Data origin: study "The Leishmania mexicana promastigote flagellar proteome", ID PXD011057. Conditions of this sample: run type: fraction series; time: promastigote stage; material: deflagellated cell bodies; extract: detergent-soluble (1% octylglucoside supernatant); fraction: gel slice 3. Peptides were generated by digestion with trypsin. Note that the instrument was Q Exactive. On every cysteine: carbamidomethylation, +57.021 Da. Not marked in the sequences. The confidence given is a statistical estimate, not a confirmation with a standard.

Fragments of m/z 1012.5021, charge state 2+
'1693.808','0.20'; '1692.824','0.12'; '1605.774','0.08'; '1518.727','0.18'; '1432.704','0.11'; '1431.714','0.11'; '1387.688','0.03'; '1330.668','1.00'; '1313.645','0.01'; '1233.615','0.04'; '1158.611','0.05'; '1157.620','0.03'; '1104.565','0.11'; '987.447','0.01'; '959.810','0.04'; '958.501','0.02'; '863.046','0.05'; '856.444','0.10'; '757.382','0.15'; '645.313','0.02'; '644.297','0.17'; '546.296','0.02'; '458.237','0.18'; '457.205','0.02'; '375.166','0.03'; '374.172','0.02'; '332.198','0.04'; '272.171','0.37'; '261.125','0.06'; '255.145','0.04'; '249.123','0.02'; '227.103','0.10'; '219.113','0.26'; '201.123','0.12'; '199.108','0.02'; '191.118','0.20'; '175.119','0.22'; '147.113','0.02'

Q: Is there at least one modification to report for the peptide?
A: None to report.

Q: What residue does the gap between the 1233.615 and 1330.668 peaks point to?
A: Measured gap 97.053 versus residue mass 97.053: a match to proline (P).

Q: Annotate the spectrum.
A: 175.12 -> y1 | 272.17 -> y2 | 458.24 -> y4 | 644.30 -> y6 | 757.38 -> y7 | 856.44 -> y8 | 1104.57 -> y10 | 1233.62 -> y11 | 1330.67 -> y12 | 1431.71 -> y13 | 1518.73 -> y14 | 1605.77 -> y15 | 1692.82 -> y16 | 219.11 -> b2 | 332.20 -> b3 | 255.15 -> y2-NH3 | 1313.65 -> y12-NH3 | 191.12 -> a2 | 199.11 -> internal TP | 201.12 -> internal IS | 227.10 -> internal PE | 249.12 -> internal FT | 374.17 -> internal PEF

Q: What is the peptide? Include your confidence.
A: AFISSSTPEFTVLGEGEPR - 99%

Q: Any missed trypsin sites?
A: None were missed.

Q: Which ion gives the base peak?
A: Ion: y12. m/z: 1330.668. Corresponds to the last 12 residues (PEFTVLGEGEPR), charge 1+.

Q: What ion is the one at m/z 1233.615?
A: The ion y11 gives the peak at m/z 1233.615; it corresponds to the last 11 residues (EFTVLGEGEPR), charge 1+.

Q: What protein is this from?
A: TOG domain-containing protein (LMXM_18_0820, E9ARL9), residues 2280 to 2298.